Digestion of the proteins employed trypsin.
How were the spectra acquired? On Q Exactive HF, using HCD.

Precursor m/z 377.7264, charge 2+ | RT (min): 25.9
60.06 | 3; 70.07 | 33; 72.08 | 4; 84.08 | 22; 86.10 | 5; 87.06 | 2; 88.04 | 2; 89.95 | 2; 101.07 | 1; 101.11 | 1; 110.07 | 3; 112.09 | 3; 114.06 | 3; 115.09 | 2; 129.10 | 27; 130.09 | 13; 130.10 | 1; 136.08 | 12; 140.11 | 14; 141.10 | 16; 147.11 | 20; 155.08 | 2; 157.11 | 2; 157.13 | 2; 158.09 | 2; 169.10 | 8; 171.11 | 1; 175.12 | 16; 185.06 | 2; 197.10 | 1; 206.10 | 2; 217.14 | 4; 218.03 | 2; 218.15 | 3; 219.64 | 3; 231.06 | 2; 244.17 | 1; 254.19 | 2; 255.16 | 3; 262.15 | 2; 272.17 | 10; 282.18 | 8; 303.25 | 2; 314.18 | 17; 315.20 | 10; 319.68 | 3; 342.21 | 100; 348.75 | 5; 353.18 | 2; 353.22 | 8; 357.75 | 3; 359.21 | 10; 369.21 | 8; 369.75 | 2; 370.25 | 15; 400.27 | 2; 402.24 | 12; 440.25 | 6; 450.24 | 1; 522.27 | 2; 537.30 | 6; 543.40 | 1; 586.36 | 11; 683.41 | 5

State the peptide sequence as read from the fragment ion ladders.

The uncharged mass of the precursor at m/z 377.7264 (2+) is 753.438 Da.

y ladder from the C-terminus, baseline water + proton = 19.018:
y1 147.11: +128.09 = K
y2 218.15: +71.04 = A
y3 315.20: +97.05 = P
y4 402.24: +87.04 = S
y ion 586.36: +184.12 = a gap, perhaps A + L/I
y ion 683.41: +97.05 = P
Step from the final y ion to the whole peptide (MH+): 71.04 = A

The b series goes from the N-terminus, and its starting value is a proton (1.007):
b2 169.10: +168.09 = a gap, perhaps A + P
b ion 353.22: +184.12 = a gap, perhaps A + L/I
b ion 440.25: +87.03 = S
b ion 537.30: +97.05 = P
Taking water and the last b ion from MH+ leaves 199.13 = a gap, perhaps A + K

Reading, N- to C-terminus: AP[184.12]SPAK (unresolved stretches are given as masses).

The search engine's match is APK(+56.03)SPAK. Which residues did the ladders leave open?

- K(+56.03): calculated 184.121, observed 184.12
The peptide's calculated mass is 753.438 Da.

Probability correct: 0.90
Annotated peaks: 70.07 = imm P, 84.08 = imm K-NH3, 101.11 = imm K, 129.10 = y1-H2O, 130.09 = y1-NH3, 141.10 = a2, 147.11 = y1, 169.10 = b2, 218.15 = y2, 254.19 = int(PK(+56.03)-CO), 282.18 = int(PK(+56.03)), 315.20 = y3, 342.21 = y6++, 353.22 = b3, 369.21 = precursor-NH3++, 402.24 = y4, 440.25 = b4, 537.30 = b5, 586.36 = y5, 683.41 = y6